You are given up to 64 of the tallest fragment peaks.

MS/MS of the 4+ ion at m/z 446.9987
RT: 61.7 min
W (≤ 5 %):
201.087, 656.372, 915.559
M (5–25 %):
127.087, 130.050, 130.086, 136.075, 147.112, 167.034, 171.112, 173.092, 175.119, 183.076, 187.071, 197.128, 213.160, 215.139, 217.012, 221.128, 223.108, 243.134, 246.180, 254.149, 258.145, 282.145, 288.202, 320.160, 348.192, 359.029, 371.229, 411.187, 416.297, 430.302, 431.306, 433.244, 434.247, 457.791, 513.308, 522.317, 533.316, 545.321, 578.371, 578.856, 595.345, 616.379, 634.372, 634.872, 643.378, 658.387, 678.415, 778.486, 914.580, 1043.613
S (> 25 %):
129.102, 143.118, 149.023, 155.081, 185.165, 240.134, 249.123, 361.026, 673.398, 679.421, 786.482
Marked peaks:
mz,ion
147.112,y1
416.297,y3
616.379,y5
673.398,y6
786.482,y7
914.580,y8
457.791,y8²⁺
1043.613,y9
522.317,y9²⁺
578.856,y10²⁺
643.378,y11²⁺
201.087,b2
129.102,y1-H2O
130.086,y1-NH3
656.372,y6-NH3
513.308,y9-H2O²⁺
634.372,y11-H2O²⁺
634.872,y11-NH3²⁺
183.076,b2-H2O
173.092,a2
371.229,int. IEK
Possible sequences:
- EAEGLEIEKIGAELRK (confidence 0.99)
Molecular formula: C77H133N21O27
Theoretical neutral mass: 1783.9680 Da
Explained intensity: 34%
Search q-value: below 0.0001
Residues the ladder does not order: E1-A2, E3-L5, A12-E13, L14-R15

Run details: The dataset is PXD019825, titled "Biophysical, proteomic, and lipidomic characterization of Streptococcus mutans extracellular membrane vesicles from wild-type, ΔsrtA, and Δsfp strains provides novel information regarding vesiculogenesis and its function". The sample was sourced from Streptococcus mutans serotype C. The enzyme used for digestion was trypsin. These spectra were measured on Q Exactive HF.